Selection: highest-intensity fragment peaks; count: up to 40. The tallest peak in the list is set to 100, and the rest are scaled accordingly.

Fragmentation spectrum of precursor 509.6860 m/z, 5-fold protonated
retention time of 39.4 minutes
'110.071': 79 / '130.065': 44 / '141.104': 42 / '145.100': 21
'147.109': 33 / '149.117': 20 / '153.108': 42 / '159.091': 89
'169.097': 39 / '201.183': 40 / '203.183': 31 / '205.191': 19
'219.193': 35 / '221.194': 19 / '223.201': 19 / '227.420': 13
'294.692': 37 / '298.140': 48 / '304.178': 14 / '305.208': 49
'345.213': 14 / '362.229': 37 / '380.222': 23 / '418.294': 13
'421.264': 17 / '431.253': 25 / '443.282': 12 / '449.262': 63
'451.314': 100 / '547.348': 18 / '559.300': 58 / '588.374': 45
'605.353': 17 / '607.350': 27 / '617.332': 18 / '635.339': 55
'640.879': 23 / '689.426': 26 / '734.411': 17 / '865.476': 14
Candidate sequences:
1) [iTRAQ8plex]-GSWVNK[iTRAQ8plex]FPAEMTHK[iTRAQ8plex] (almost certain)
Molecular formula: C95[13C]21H182N29[15N]3O29S
Calculated mass: 2543.4087 Da
Explained intensity: 65%
Bonds covered: 9 of 13
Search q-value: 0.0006
From protein: Serpin family D member 1 (SERPIND1, A0A452ES52)
Protein positions: 340-353
Protein's organism: Capra hircus
Observed mass: 2543.394 Da
Ion assignments: 110.071 -> imm(H); 159.091 -> imm(W); 169.097 -> int. PA; 294.692 -> y2^2; 298.140 -> int. PAE; 305.208 -> intact tag; 345.213 -> y3^2; 362.229 -> b1; 421.264 -> a2; 431.253 -> b2-H2O; 449.262 -> b2; 451.314 -> y1; 547.348 -> int. NK[iTRAQ8plex]; 559.300 -> y7^2; 588.374 -> y2; 607.350 -> a3; 617.332 -> b3-H2O; 635.339 -> b3; 640.879 -> b6^2; 689.426 -> y3; 734.411 -> b4

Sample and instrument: The sample is from Capra hircus. Digestion was done with trypsin. For these measurements the instrument was Q Exactive HF.